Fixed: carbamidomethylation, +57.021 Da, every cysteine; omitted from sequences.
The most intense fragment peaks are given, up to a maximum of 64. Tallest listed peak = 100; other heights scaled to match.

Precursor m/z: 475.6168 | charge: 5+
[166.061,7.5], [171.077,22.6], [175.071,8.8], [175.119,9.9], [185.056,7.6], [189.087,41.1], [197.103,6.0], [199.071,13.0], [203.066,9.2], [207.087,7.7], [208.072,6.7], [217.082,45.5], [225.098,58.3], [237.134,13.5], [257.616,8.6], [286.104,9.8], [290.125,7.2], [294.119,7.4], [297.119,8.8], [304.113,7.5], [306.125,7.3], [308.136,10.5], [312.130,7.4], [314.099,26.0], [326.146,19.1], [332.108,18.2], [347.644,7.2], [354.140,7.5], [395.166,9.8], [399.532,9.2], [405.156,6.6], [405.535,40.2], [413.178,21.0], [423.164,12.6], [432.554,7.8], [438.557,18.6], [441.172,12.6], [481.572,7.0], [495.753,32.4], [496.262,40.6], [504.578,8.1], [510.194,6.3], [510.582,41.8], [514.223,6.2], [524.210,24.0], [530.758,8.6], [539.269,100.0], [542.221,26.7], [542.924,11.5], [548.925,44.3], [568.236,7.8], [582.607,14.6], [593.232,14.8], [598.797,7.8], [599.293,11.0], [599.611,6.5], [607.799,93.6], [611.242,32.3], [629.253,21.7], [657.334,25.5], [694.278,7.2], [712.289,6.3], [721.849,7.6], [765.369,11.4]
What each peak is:
y10(2+) 539.27
y11(2+) 607.80
SH internal 225.10
SE internal 217.08
y15(3+) 548.93
y14(3+) 510.58
b2 189.09
y4 496.26
y11(3+) 405.54
y9(2+) 495.75
b6-H2O 611.24
b5 542.22
DSE-H2O internal 314.10
y12(2+) 657.33
b5-H2O 524.21
b2-H2O 171.08
b6 629.25
b4 413.18
b3 326.15
y12(3+) 438.56
DSE internal 332.11
y16(3+) 582.61
VH internal 237.13
SE-H2O internal 199.07
b8(2+) 423.16
SHSE internal 441.17
y14(2+) 765.37
y11-H2O(2+) M+1 599.29
b3-H2O 308.14
y1 175.12
b4-H2O 395.17
SES-H2O internal 286.10
DS internal 203.07
DS-CO internal 175.07
y10-NH3(2+) 530.76
y11-H2O(2+) 598.80
SH-H2O internal 207.09
y13(2+) 721.85
DS-H2O internal 185.06
SES internal 304.11
HSE internal 354.14
SHS-H2O internal 294.12
SHS internal 312.13
b6-H2O(2+) 306.13
y13(3+) 481.57
b7-H2O 712.29
a5 514.22
SH-CO internal 197.10
Candidates:
1. TSHSESTDSEVHSGGSHRPHSR | 0.99
Modifications: none; Chemical formula: C93H144N36O38; Calculated monoisotopic mass: 2373.0442 Da; Error: +1.4 ppm; Intensity explained: 89%; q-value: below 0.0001; Taxon: Homo sapiens; Measured neutral mass: 2373.048 Da; Order taken from the database: T1-S2, G14-R18, P19-S21

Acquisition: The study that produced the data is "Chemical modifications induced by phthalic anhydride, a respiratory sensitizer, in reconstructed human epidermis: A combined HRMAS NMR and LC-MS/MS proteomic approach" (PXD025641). The specimen is from Homo sapiens. Recorded for this sample: material: reconstructed human epidermis; treatment: phthalic anhydride (13C). The proteins were cleaved with trypsin. Instrument of acquisition: Q Exactive HF.